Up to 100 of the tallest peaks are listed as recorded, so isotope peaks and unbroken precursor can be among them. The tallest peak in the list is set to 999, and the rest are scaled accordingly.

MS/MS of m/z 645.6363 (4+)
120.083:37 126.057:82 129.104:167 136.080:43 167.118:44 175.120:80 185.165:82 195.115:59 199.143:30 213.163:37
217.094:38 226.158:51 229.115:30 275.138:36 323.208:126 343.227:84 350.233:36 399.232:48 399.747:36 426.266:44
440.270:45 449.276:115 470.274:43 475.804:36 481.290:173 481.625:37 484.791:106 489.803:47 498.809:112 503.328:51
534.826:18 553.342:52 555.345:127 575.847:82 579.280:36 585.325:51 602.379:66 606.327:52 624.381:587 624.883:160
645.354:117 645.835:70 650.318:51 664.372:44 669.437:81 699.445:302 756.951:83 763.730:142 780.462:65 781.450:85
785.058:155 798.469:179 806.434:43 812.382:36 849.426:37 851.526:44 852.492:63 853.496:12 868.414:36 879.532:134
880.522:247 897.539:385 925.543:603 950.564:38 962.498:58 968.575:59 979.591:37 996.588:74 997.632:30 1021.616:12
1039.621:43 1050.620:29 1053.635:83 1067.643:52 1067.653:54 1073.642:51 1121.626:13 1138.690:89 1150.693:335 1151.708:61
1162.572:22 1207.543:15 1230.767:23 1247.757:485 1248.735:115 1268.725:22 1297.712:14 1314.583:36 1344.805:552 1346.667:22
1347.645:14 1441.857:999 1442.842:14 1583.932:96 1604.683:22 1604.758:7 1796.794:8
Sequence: QTIKVVEVVAAPPPPKPEPVVTKR, 99%
Modified residues: none; Chemical formula: C119H203N31O32; Theoretical neutral mass: 2578.5210 Da; Precursor mass error: -1.9 ppm; Taxon: Cyprinus carpio; Observed mass: 2578.516 Da; Order not shown by the fragments: Q1-V6, P17-E18, P19-V20, V21-K23
Assignments: 175.12 is y1; 503.33 is y4; 699.45 is y6; 350.23 is y6^2; 925.54 is y8; 1053.64 is y9; 1150.69 is y10; 575.85 is y10^2; 1247.76 is y11; 624.38 is y11^2; 1344.81 is y12; 1441.86 is y13; 481.29 is y13^3; 756.95 is y14^2; 1583.93 is y15; 669.44 is b6; 798.47 is b7; 399.75 is b7^2; 897.54 is b8; 449.28 is b8^2; 498.81 is b9^2; 1067.64 is b10; 1138.69 is b11; 996.59 is y19-H2O^2; 553.34 is b5-NH3; 780.46 is b7-H2O; 781.45 is b7-NH3; 879.53 is b8-H2O; 880.52 is b8-NH3; 440.27 is b8-H2O^2; 979.59 is b9-NH3; 489.80 is b9-H2O^2; 1050.62 is b10-NH3; 167.12 is PP-CO internal; 195.12 is PP internal; 199.14 is VV internal; 323.21 is PPK internal; 481.63 is y13^3 13C; 624.88 is y11^2 13C

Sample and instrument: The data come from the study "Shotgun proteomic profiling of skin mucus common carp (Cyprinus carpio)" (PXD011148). The sample was sourced from Cyprinus carpio. Sample details: material: skin mucus; treatment: non-exposed control; group: non-exposed control. enzyme=trypsin. Instrument used: TripleTOF 5600.